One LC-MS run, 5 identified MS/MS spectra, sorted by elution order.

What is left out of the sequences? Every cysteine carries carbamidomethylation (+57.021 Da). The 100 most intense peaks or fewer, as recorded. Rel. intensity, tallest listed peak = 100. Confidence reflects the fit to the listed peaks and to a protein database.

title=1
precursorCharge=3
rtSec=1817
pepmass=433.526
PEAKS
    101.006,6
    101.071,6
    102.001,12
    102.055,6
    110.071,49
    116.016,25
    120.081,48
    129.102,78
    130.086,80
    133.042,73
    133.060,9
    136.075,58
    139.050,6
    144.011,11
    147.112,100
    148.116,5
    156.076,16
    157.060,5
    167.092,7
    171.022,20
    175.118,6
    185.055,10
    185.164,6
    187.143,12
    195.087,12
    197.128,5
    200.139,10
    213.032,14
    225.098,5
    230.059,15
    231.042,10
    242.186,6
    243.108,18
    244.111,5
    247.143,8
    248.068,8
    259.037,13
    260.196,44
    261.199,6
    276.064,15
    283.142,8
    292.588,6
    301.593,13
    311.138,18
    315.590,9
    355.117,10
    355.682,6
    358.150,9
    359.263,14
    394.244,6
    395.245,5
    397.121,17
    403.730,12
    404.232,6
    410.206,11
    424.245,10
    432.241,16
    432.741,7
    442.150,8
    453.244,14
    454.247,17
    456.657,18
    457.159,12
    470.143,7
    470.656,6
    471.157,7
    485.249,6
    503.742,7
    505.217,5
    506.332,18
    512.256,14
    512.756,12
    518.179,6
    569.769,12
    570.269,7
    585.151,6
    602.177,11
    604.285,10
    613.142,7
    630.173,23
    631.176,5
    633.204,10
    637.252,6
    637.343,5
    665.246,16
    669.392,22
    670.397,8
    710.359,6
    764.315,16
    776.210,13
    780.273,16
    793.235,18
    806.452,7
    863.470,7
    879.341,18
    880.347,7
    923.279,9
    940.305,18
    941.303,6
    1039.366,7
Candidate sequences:
- CDCGHYFVIK | 0.99
Identified fragments:
147.11: y1
260.20: y2
359.26: y3
506.33: y4
669.39: y5
806.45: y6
403.73: y6++
863.47: y7
512.26: y8++
569.77: y9++
276.06: b2
630.17: b5
315.59: b5++
793.24: b6
397.12: b6++
940.31: b7
470.66: b7++
1039.37: b8
129.10: y1-H2O
130.09: y1-NH3
242.19: y2-H2O
503.74: y8-NH3++
133.04: a1
248.07: a2
602.18: a5
167.09: GH-CO internal
195.09: GH internal
247.14: FV internal
283.14: YF-CO internal
311.14: YF internal
355.12: CGH internal
358.15: GHY internal
410.21: YFV internal
470.14: DCGH internal
505.22: GHYF internal
518.18: CGHY internal
110.07: imm. H
120.08: imm. F
136.08: imm. Y
148.12: y1 isotope
261.20: y2 isotope
404.23: y6++ isotope
512.76: y8++ isotope
570.27: y9++ isotope
631.18: b5 isotope
670.40: y5 isotope
941.30: b7 isotope

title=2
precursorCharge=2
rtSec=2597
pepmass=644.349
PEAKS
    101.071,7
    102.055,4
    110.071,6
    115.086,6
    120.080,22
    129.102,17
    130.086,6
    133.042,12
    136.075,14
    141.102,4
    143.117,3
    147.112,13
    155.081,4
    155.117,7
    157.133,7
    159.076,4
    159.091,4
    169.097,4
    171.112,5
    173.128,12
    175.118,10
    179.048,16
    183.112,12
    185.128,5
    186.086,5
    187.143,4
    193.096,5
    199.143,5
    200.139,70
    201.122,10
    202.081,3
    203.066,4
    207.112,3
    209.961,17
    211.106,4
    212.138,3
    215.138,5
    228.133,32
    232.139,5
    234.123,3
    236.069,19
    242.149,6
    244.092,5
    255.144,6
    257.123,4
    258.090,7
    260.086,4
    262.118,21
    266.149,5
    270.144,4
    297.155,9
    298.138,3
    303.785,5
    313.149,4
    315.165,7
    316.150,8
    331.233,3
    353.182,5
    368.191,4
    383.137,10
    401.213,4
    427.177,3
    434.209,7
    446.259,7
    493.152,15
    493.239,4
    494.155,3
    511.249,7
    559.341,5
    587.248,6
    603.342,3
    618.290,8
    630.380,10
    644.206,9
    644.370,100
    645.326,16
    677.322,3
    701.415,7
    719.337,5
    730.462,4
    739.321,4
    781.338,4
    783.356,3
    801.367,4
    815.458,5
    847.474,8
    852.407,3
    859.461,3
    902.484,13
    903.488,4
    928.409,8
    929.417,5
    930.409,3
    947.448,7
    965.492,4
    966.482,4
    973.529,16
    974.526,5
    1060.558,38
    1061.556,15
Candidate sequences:
- NLSASNAALDALK | 0.99
Identified fragments:
147.11: y1
331.23: y3
446.26: y4
559.34: y5
630.38: y6
701.42: y7
815.46: y8
902.48: y9
973.53: y10
1060.56: y11
228.13: b2
315.17: b3
129.10: y1-H2O
130.09: y1-NH3
211.11: b2-NH3
297.16: b3-H2O
298.14: b3-NH3
368.19: b4-H2O
200.14: a2
257.12: NAA internal
903.49: y9 isotope
974.53: y10 isotope
1061.56: y11 isotope

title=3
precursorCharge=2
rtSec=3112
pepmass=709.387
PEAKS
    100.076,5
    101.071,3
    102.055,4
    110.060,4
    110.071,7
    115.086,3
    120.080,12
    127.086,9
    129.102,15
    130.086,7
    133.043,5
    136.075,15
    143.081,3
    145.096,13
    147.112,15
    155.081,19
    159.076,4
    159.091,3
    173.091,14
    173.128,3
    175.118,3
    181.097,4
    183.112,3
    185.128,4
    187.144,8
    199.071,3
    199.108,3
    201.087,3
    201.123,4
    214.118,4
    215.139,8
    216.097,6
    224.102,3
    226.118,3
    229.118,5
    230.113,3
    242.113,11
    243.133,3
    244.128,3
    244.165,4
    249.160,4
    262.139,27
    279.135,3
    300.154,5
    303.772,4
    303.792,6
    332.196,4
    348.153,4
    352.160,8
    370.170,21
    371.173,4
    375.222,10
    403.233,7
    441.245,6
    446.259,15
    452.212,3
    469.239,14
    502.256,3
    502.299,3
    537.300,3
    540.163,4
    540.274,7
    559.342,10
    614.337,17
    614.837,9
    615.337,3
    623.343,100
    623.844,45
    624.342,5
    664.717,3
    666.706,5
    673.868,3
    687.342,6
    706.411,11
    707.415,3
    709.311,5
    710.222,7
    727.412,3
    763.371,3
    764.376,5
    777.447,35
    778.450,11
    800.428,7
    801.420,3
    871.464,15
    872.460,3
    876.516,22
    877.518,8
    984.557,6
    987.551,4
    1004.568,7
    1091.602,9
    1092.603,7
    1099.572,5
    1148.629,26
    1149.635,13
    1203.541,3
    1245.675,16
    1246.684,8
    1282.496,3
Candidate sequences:
- ATPGSQVAFLAIDK | 0.99
Identified fragments:
147.11: y1
262.14: y2
375.22: y3
446.26: y4
559.34: y5
706.41: y6
777.45: y7
876.52: y8
1004.57: y9
1091.60: y10
1148.63: y11
1245.68: y12
623.34: y12++
673.87: y13++
173.09: b2
129.10: y1-H2O
130.09: y1-NH3
244.13: y2-H2O
987.55: y9-NH3
537.30: y10-H2O++
614.34: y12-H2O++
155.08: b2-H2O
145.10: a2
181.10: TP-H2O internal
185.13: LA internal
199.11: TP internal
201.12: ID-CO internal
216.10: SQ internal
224.10: PGS-H2O internal
229.12: ID internal
242.11: PGS internal
300.15: AID internal
332.20: AFL internal
370.17: PGSQ internal
403.23: AFLA internal
469.24: PGSQV internal
540.27: PGSQVA internal
101.07: imm. Q
120.08: imm. F
371.17: PGSQ internal isotope
614.84: y12-H2O++ isotope
615.34: y12-H2O++ 2nd isotope
623.84: y12++ isotope
624.34: y12++ 2nd isotope
707.42: y6 isotope
778.45: y7 isotope
877.52: y8 isotope
1092.60: y10 isotope
1149.64: y11 isotope
1246.68: y12 isotope

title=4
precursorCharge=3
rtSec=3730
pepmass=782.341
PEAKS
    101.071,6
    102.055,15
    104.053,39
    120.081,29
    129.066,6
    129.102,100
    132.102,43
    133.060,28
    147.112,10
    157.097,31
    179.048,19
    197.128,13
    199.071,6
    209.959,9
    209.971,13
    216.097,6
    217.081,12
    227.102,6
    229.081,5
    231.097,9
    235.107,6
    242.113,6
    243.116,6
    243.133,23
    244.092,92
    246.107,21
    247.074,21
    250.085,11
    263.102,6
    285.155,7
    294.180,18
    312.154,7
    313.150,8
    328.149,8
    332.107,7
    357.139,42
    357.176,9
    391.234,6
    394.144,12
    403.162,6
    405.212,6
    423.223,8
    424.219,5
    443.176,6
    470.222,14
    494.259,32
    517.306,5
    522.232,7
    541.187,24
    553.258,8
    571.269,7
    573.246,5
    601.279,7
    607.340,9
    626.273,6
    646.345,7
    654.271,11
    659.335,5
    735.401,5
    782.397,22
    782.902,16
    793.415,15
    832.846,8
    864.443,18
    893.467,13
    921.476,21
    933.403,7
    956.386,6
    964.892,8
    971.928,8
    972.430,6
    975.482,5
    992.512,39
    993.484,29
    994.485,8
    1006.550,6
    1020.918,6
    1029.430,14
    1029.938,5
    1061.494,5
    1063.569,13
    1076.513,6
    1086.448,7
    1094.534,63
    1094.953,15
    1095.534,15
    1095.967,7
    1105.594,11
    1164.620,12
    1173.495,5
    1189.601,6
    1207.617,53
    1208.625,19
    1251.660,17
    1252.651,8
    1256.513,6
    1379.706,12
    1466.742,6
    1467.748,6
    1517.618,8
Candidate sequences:
- GVMDFFNDDDKKPETDETEI | 0.90
Identified fragments:
132.10: y1
933.40: y8
1061.49: y9
1189.60: y10
971.93: y16++
1029.43: y17++
1094.95: y18++
157.10: b2
403.16: b4
243.13: y2-H2O
1020.92: y17-NH3++
1086.45: y18-NH3++
129.10: a2
328.15: PET internal
394.14: MDF internal
443.18: PETD internal
102.06: imm. E
104.05: imm. M
120.08: imm. F
972.43: y16++ isotope
1029.94: y17++ isotope

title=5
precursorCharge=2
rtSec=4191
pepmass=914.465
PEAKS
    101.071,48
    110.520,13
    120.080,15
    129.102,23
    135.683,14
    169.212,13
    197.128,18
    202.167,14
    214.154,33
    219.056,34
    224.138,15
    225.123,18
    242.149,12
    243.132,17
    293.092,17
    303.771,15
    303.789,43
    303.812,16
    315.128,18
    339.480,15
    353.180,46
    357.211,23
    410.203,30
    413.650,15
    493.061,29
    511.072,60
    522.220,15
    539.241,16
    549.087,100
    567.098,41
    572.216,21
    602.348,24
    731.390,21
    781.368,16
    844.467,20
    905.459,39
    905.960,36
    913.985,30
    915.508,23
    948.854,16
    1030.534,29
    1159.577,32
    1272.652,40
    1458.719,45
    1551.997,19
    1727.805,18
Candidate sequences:
- QLQGELEDALEDIQVK | 0.99
Identified fragments:
602.35: y5
731.39: y6
844.47: y7
1030.53: y9
1159.58: y10
1272.65: y11
1458.72: y13
242.15: b2
129.10: y1-H2O
357.21: y3-NH3
224.14: b2-H2O
225.12: b2-NH3
353.18: b3-NH3
410.20: b4-NH3
539.24: b5-NH3
781.37: b7-NH3
101.07: a1
214.15: a2
905.46: parent-H2O++
243.13: EL internal
315.13: QGE internal
905.96: parent-H2O++ isotope

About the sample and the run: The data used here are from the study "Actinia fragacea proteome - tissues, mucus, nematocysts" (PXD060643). The sample analysed here came from Actinia fragacea. SDT lysis with sonication (tissues homogenised), FASP with trypsin digestion, C18 desalting; nano-LC-MS/MS on PepMap C18 column, Q Exactive HF, positive mode, data-dependent top-15 acquisition. Experimental condition: extract: SDT buffer protein extract, trypsin digest. Digested with trypsin. Peptides were fragmented with HCD and the spectra were recorded on Q Exactive HF.